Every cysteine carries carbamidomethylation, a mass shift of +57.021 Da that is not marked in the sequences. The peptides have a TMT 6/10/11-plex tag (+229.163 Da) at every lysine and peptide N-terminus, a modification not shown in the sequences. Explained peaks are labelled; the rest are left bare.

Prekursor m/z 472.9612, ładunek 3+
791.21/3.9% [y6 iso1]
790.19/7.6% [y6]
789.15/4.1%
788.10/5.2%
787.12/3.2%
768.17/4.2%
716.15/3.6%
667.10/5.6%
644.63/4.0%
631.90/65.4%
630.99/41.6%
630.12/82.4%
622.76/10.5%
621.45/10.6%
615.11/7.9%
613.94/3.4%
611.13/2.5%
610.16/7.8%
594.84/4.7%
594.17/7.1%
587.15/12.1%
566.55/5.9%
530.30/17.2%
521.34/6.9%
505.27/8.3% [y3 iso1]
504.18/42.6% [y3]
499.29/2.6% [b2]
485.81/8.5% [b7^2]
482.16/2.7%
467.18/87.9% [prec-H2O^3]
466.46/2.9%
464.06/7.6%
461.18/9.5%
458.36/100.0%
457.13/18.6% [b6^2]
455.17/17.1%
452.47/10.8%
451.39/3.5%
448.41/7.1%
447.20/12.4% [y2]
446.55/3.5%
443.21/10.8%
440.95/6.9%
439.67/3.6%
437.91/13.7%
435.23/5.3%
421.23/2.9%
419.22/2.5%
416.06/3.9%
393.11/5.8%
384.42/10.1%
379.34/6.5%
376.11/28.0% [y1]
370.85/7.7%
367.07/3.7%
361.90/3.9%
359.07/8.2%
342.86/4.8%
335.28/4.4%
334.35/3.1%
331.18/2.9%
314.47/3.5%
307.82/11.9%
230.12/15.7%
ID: RLQGTQGAK (0.99)
Calculated mass: 1415.8614 Da | Precursor mass error: +0.2 ppm | Share of listed intensity explained: 26% | Bond coverage: 5 of 8 | Species: Mus musculus | Observed mass: 1415.862 Da | Order not shown by the fragments: R1-L2, G4-Q6

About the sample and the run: The sample was taken from Mus musculus. For digestion, trypsin was used. Acquired with CID fragmentation. Fragment tolerance: 0.5 m/z.